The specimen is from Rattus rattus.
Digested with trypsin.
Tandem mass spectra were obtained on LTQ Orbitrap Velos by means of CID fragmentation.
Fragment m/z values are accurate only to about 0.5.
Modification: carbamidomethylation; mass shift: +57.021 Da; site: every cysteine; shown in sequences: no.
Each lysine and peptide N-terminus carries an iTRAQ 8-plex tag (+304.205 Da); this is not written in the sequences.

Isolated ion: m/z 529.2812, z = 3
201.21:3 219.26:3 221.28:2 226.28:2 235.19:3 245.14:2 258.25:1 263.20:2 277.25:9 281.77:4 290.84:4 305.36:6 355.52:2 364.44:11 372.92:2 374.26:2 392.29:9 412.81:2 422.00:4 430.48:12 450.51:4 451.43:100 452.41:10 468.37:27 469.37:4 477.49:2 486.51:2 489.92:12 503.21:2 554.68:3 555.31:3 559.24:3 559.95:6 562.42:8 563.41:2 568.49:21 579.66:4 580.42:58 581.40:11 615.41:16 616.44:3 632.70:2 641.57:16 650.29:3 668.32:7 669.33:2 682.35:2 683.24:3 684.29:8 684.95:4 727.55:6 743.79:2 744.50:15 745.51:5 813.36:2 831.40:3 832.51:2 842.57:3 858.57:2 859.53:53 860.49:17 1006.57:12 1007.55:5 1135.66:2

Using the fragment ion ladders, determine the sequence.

Precursor (3+) at m/z 529.2812: neutral mass 1584.822 Da.

Beginning at water plus a proton (19.018), read the y ions from the C-terminus:
y1 451.43: +432.41 = K(+304.21)
y2 580.42: +128.99 = E
y3 727.55: +147.13 = F
y4 842.57: +115.02 = D
Mass difference, last y ion to MH+: 743.26 = a stretch of undetermined residues

Beginning at a proton (1.007), read the b ions from the N-terminus:
b1 468.37: +467.36 = Y with the terminal +304.21
b2 615.41: +147.04 = F
b3 744.50: +129.09 = E
b4 859.53: +115.03 = D
b5 1006.57: +147.04 = F
b6 1135.66: +129.09 = E
(MH+ - H2O) less the final b ion: 432.16 = K(+304.21)

YFEDFEK matches; calculated mass 1584.829 Da.

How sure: 99%
Fragment assignments: y1 +K (451.43) | y2 +E (580.42) | y2 2+ (290.84) | y3 +F (727.55) | y3 2+ (364.44) | y4 +D (842.57) | y5 2+ +E (486.51) | b1 +Y (468.37) | b2 +F (615.41) | b3 +E (744.50) | b4 +D (859.53) | b4 2+ (430.48) | b5 +F (1006.57) | b6 +E (1135.66) | b6 2+ (568.49) | y2-H2O (562.42) | y1 M+1 (452.41) | b1 M+1 (469.37) | y2-H2O M+1 (563.41) | y2 M+1 (581.40) | b2 M+1 (616.44) | b3 M+1 (745.51) | b4 M+1 (860.49) | b5 M+1 (1007.55)